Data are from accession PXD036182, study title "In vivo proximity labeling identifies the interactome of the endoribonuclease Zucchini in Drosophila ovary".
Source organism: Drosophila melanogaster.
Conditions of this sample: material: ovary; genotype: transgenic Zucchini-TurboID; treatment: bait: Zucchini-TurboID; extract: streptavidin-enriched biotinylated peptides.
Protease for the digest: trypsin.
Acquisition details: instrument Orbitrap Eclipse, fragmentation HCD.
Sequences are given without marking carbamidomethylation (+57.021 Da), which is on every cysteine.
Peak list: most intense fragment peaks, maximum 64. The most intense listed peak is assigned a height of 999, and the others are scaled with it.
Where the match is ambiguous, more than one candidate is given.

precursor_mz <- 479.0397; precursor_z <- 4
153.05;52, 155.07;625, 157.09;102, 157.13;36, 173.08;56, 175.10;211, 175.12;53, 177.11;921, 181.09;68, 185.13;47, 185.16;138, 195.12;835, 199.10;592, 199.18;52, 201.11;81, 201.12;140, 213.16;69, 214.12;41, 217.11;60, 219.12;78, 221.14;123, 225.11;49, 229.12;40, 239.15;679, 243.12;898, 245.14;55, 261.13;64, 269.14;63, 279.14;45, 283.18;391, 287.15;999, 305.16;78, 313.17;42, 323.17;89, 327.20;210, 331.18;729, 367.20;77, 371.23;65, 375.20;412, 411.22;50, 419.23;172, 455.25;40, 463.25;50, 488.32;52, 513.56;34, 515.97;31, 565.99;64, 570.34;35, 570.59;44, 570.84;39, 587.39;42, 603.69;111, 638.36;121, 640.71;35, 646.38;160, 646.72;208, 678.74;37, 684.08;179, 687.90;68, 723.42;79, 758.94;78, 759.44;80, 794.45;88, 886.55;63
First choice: VLIAAAVCTKNGKVILSR - 90%
Mods: only the fixed ones
Chemical formula: C84H153N25O23S
Backbone bonds with an ion: 10 of 17
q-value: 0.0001
Protein: Coatomer subunit delta (deltaCOP, Q9W555)
Species: Drosophila melanogaster
Explained peaks: 175.12 = y1, 185.16 = a2, 213.16 = b2, 488.32 = y4, 587.39 = y5, 638.36 = y11^2+, 687.90 = y12^2+, 723.42 = y13^2+, 758.94 = y14^2+, 759.44 = y14^2+ isotope, 794.45 = y15^2+, 886.55 = y8